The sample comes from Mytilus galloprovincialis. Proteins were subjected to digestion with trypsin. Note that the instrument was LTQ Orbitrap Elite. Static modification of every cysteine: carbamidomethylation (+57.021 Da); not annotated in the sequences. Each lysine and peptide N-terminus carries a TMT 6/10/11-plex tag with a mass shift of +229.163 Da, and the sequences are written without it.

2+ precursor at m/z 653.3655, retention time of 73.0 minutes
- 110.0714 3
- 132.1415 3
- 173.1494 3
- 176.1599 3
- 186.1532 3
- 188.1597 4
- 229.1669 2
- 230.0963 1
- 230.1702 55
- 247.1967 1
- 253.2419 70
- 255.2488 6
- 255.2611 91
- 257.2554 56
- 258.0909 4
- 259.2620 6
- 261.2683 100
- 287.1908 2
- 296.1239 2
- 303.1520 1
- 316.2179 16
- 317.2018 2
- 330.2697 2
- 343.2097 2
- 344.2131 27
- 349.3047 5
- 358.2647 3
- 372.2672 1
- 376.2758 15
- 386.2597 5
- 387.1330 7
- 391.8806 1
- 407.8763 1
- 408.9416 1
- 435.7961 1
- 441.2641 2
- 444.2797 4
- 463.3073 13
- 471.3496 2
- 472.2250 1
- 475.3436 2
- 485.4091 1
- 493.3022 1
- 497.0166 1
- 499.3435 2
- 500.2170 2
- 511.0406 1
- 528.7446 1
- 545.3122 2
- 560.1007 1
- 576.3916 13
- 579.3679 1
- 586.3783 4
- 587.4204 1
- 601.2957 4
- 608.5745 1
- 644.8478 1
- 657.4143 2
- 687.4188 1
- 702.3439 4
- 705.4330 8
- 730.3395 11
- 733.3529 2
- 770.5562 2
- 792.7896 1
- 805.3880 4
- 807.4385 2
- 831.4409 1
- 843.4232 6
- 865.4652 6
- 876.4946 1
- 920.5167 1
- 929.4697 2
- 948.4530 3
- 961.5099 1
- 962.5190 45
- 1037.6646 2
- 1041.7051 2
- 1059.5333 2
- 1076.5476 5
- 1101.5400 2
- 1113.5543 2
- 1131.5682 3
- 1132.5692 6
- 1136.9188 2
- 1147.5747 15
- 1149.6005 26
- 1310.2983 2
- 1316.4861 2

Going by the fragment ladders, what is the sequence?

From precursor m/z 653.3655 and charge 2+, the neutral mass comes to 1304.716 Da.

The y ions, taken from the C-terminus, build up from water plus a proton (19.018):
y1 376.2758: +357.2580 = K(+229.16)
y2 463.3073: +87.0315 = S
y3 576.3916: +113.0843 = L/I
y4 705.4330: +129.0414 = E
y5 865.4652: +160.0322 = C(+57.02)
y6 962.5190: +97.0538 = P
How far from the last y ion to MH+? 343.20 = N with the terminal +229.16

b ions read from the N-terminal end; the starting point is a proton (1.007):
b1 344.2131: +343.2058 = N with the terminal +229.16
b2 441.2641: +97.0510 = P
b3 601.2957: +160.0316 = C(+57.02)
b4 730.3395: +129.0438 = E
b5 843.4232: +113.0837 = L/I
Gap from the last b ion to MH+ - H2O: 444.29 = a gap, perhaps K(+229.16) + S

The peptide matched here is NPCELSK; its mass is calculated as 1304.716 Da. Caveat: nothing in these steps tells L from I.

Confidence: 99%
Assignments: cleaved tag = 230.1702, a1 = 316.2179, b1 = 344.2131, y1-H2O = 358.2647, y1 = 376.2758, PCE internal = 387.1330, b2 = 441.2641, y2 = 463.3073, PCEL internal = 500.2170, y3 = 576.3916, b3 = 601.2957, parent-NH3(2+) = 644.8478, y4-H2O = 687.4188, a4 = 702.3439, y4 = 705.4330, b4 = 730.3395, b5 = 843.4232, y5 = 865.4652, y6 = 962.5190